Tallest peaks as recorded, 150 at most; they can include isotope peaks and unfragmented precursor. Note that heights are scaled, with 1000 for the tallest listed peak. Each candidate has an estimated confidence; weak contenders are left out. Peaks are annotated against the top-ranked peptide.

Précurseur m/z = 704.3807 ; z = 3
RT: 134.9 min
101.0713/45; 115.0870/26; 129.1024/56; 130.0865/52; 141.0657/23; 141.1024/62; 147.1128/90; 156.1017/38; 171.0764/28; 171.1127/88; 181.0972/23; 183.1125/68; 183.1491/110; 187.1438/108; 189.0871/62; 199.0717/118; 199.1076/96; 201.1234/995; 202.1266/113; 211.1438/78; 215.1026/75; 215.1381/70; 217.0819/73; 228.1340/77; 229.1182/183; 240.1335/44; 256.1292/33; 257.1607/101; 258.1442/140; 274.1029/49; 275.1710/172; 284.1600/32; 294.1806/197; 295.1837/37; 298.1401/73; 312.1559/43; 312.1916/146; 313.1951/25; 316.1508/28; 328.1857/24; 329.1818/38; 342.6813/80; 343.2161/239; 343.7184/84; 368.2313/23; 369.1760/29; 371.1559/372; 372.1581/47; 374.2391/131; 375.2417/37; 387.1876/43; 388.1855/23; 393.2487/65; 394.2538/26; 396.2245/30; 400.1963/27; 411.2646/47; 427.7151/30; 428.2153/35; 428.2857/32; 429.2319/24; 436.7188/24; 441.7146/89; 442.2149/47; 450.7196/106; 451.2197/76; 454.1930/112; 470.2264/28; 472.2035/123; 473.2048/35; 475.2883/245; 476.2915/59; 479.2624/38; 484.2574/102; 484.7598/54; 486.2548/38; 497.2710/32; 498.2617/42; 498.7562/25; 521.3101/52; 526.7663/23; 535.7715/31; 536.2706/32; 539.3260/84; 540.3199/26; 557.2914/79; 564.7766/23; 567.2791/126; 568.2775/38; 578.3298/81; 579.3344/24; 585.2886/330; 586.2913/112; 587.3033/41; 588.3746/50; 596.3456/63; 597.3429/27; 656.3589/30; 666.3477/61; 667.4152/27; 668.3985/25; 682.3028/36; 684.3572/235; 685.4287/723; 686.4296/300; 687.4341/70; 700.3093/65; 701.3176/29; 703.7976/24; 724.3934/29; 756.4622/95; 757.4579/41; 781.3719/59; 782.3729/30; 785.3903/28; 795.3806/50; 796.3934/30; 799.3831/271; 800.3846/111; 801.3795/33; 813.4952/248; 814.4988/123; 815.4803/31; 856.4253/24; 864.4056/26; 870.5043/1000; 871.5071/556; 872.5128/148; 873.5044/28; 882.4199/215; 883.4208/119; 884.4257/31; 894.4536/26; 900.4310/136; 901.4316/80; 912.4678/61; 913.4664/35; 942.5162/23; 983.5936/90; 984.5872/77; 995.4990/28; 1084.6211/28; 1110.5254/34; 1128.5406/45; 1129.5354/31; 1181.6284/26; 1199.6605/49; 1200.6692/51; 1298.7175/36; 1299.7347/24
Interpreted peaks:
* 147.11 = y1+ +K
* 275.17 = y2+ +Q
* 374.24 = y3+ +V
* 475.29 = y4+ +T
* 588.37 = y5+ +L
* 685.43 = y6+ +P
* 343.22 = y6++
* 756.46 = y7+ +A
* 870.50 = y9+ +GG
* 983.59 = y10+ +L
* 1199.66 = y12+ +DT
* 1298.72 = y13+ +V
* 229.12 = b2+ +DL
* 700.31 = b7+
* 912.47 = b9+ +LV
* 1128.54 = b11+ +DT
* 129.10 = y1-H2O+
* 130.09 = y1-NH3+
* 257.16 = y2-H2O+
* 258.14 = y2-NH3+
* 667.42 = y6-H2O+
* 668.40 = y6-NH3+
* 682.30 = b7-H2O+
* 795.38 = b8-H2O+
* 894.45 = b9-H2O+
* 1110.53 = b11-H2O+
* 201.12 = a2+
* 171.11 = int. LG
* 181.10 = int. PT-H2O
* 183.15 = int. LP-CO
* 187.14 = int. TL-CO
* 189.09 = int. DT-CO
* 199.07 = int. DT-H2O
* 199.11 = int. PT
* 211.14 = int. LP
* 215.10 = int. VD
* 215.14 = int. TL
* 217.08 = int. DT
* 228.13 = int. VQ
* 256.13 = int. PTG
* 274.10 = int. TGD
* 294.18 = int. LPT-H2O
* 298.14 = int. VDT-H2O
* 312.19 = int. LPT
* 316.15 = int. VDT
* 328.19 = int. LVD
* 329.18 = int. TVQ
* 371.16 = int. PTGD
* 387.19 = int. GDTL
* 429.23 = int. DTLV
* 472.20 = int. PTGDT
* 585.29 = int. PTGDTL
* 101.07 = immonium Q
* 202.13 = a2+ isotope
* 295.18 = int. LPT-H2O isotope
* 313.20 = int. LPT isotope
* 343.72 = y6++ isotope
* 372.16 = int. PTGD isotope
* 375.24 = y3+ isotope
* 473.20 = int. PTGDT isotope
* 476.29 = y4+ isotope
* 586.29 = int. PTGDTL isotope
* 686.43 = y6+ isotope
* 687.43 = y6+ 2nd isotope
* 701.32 = b7+ isotope
* 871.51 = y9+ isotope
* 872.51 = y9+ 2nd isotope
* 913.47 = b9+ isotope
* 1129.54 = b11+ isotope
* 1200.67 = y12+ isotope
Likeliest peptide: DLPTGDTLVDTLGGAPLTVQK
Confidence: 98%
Chemical formula: C92H155N23O33
Matched intensity: 66%
Bonds covered: 13 of 20
Order not shown by the fragments: D1-L2, P3-T7, D10-T11

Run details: In terms of species, the sample is from Chlorella vulgaris. Conditions of this sample: material: whole cells; treatment: spark discharge; extract: pellet; time: directly processed. Digestion protease: trypsin. Acquired on Q Exactive with HCD.